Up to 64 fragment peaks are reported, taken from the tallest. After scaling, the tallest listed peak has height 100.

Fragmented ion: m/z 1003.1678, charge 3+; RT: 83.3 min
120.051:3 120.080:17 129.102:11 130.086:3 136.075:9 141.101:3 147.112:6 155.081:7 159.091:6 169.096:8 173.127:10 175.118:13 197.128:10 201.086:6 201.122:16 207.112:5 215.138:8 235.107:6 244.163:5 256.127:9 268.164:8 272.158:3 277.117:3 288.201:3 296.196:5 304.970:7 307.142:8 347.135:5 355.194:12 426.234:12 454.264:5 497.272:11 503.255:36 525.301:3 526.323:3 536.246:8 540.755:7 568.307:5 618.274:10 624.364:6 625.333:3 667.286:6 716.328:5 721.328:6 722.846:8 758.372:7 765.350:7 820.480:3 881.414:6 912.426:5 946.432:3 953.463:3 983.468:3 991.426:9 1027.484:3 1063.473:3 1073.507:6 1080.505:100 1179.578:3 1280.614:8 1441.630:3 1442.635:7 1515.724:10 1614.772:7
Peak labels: 120.080 = F immonium; 141.101 = int(PA-CO); 169.096 = int(PA); 173.127 = a2; 175.118 = y1; 197.128 = int(VP); 201.086 = int(AE); 201.122 = b2; 215.138 = int(IT); 244.163 = a3; 268.164 = int(VPA); 272.158 = b3; 454.264 = int(PIKD); 503.255 = y4; 525.301 = int(PIKDA); 540.755 = y9(2+); 618.274 = y5; 624.364 = int(PIKDAV); 716.328 = b7-H2O; 722.846 = b13(2+); 758.372 = b14(2+); 765.350 = y6; 912.426 = y7; 983.468 = y8; 991.426 = b9; 1063.473 = y9-NH3; 1080.505 = y9; 1179.578 = y10; 1280.614 = y11; 1515.724 = b14; 1614.772 = b15
Best match: SLAEDFAEQPIKDAVITVPAFFN[Deamidated]QAER, almost certain, 98%
Modifications: deamidation on N23
Chemical formula: C136H207N33O44
Share of listed intensity explained: 64%
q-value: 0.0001
From protein: Hypoxia up-regulated protein 1 (Hyou1, Q9JKR6)
Organism: Mus musculus
Order taken from the database: S1-L2, E4-Q9, P10-D13, Q24-E26

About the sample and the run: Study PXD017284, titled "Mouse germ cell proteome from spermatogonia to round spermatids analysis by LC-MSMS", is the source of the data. organism=Mus musculus. Experimental condition: material: male germ cells; fraction: fraction 2. Cleaved with trypsin. Recorded with HCD fragmentation (instrument: Q Exactive HF).